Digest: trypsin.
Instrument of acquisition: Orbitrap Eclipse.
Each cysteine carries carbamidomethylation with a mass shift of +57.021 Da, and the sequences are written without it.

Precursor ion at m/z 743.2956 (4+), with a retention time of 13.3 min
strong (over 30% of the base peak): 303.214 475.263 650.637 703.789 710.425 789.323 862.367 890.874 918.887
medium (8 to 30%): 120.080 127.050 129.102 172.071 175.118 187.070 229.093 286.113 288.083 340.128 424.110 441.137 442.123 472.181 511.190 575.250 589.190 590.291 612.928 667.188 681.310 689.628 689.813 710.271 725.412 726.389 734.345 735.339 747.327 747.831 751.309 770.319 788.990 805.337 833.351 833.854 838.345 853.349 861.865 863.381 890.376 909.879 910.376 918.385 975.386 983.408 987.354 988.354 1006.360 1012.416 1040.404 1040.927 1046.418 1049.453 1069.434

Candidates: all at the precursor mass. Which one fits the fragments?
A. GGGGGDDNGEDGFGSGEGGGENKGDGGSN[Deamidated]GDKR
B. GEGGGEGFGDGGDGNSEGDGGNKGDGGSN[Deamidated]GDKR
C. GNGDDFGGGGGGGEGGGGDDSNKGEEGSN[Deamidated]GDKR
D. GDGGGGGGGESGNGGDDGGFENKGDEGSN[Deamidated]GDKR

C, namely GNGDDFGGGGGGGEGGGGDDSNKGEEGSN[Deamidated]GDKR. The counts of b and y ions that match are 9 for A, 6 for B, 18 for C and 7 for D.

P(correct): 98%
Labelled peaks: imm F = 120.080 | b2 = 172.071 | y1 = 175.118 | internal GE = 187.070 | b3 = 229.093 | internal GDD = 288.083 | y2 = 303.214 | b5-H2O = 441.137 | b5-NH3 = 442.123 | y4 = 475.263 | b6-NH3 = 589.190 | y5 = 590.291 | y19+++ = 612.928 | y13++ = 689.813 | y7 = 734.345 | y14++ = 747.327 | y14++ isotope = 747.831 | y27+++ = 788.990 | y27+++ isotope = 789.323 | y16++ = 833.351 | y16++ isotope = 833.854 | y17-NH3++ = 853.349 | y17++ = 861.865 | y17++ isotope = 862.367 | y8 = 863.381 | y18++ = 890.376 | y18++ isotope = 890.874 | y19-H2O++ = 909.879 | y19-NH3++ = 910.376 | y19++ = 918.887 | y20++ = 983.408 | b13-H2O = 987.354 | b13-H2O isotope = 988.354 | y10 = 1049.453